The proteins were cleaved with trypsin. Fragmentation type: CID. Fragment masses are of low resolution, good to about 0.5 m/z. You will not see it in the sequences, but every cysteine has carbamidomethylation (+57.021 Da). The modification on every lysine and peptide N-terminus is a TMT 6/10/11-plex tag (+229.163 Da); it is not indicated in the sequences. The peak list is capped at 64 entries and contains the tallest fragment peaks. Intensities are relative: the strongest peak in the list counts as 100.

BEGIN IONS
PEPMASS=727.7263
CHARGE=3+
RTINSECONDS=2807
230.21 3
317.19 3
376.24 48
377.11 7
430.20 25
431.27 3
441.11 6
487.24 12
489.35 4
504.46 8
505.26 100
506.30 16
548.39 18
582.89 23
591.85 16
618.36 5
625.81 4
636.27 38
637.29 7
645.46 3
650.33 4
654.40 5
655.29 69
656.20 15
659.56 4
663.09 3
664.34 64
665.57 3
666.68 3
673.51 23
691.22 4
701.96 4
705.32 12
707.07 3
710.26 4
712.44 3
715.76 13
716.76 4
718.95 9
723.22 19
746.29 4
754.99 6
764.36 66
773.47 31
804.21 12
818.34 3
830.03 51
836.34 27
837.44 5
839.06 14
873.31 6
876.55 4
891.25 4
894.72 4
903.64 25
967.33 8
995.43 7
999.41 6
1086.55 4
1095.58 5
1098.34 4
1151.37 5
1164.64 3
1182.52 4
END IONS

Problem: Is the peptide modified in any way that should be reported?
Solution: The answer is no.

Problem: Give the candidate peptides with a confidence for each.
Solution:
- SIGPAPSQQSYLSMEK 0.99

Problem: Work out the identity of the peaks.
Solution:
m/z 376.24: y1
m/z 505.26: y2
m/z 636.27: y3
m/z 723.22: y4
m/z 836.34: y5
m/z 999.41: y6
m/z 1086.55: y7
m/z 715.76: y10^2+
m/z 876.55: y14^2+
m/z 317.19: b1
m/z 430.20: b2
m/z 487.24: b3
m/z 655.29: b5
m/z 967.33: b8
m/z 1095.58: b9
m/z 548.39: b9^2+
m/z 1182.52: b10
m/z 591.85: b10^2+
m/z 673.51: b11^2+
m/z 773.47: b13^2+
m/z 903.64: b15^2+
m/z 618.36: y3-H2O
m/z 705.32: y4-H2O
m/z 818.34: y5-H2O
m/z 582.89: b10-H2O^2+
m/z 664.34: b11-H2O^2+
m/z 830.03: b14-H2O^2+
m/z 764.36: y11^2+ or b13-H2O^2+
m/z 839.06: b14^2+ or y13-H2O^2+
m/z 377.11: y1 isotope
m/z 431.27: b2 isotope
m/z 506.30: y2 isotope
m/z 656.20: b5 isotope
m/z 837.44: y5 isotope

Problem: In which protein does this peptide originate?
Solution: Methylcrotonoyl-CoA carboxylase subunit alpha, mitochondrial (MCCC1, Q96RQ3), residues 97 to 112.

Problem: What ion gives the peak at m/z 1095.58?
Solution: The ion b9 accounts for m/z 1095.58: the first 9 residues (SIGPAPSQQ), charge 1+.